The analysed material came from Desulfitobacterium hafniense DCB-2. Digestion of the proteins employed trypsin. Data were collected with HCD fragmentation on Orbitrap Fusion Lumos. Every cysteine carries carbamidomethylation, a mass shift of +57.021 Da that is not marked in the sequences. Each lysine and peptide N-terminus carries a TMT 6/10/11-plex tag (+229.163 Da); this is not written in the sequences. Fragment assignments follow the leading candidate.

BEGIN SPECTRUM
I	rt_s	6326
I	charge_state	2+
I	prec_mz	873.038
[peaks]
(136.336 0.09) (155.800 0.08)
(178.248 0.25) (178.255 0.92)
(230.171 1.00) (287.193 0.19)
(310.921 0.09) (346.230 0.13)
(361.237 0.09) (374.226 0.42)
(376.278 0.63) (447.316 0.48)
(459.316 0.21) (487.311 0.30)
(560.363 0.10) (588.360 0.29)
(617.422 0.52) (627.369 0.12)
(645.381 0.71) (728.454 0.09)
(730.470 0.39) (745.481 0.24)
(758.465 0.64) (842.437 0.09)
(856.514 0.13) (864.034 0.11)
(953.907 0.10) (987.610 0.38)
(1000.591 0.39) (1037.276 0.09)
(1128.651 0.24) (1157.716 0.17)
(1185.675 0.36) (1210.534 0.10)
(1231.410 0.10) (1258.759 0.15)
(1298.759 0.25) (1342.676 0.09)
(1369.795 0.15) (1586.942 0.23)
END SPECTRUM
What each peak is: y1+ +K at 376.278; y2+ +A at 447.316; y4+ +GI at 617.422; y5+ +Q at 745.481; y7+ +LE at 987.610; y9+ +GL at 1157.716; y10+ +T at 1258.759; b1+ +G at 287.193; b2+ +S at 374.226; b3+ +L at 487.311; b4+ +T at 588.360; b5+ +G at 645.381; b6+ +L at 758.465; b8+ +LE at 1000.591; b9+ +Q at 1128.651; b10+ +G at 1185.675; b11+ +I at 1298.759; b12+ +A at 1369.795; y5-NH3+ at 728.454; y6-H2O+ at 856.514; b5-H2O+ at 627.369; a2+ at 346.230; a3+ at 459.316; a4+ at 560.363; a6+ at 730.470; prec-H2O++ at 864.034; tag ion at 230.171
Peptide matches:
1. GSLTGLLEQGIAK 0.99
Modifications: only the fixed ones | Theoretical neutral mass: 1744.0500 Da | Share of listed intensity explained: 79% | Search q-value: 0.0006 | Protein's organism: Desulfitobacterium hafniense | Observed mass: 1744.061 Da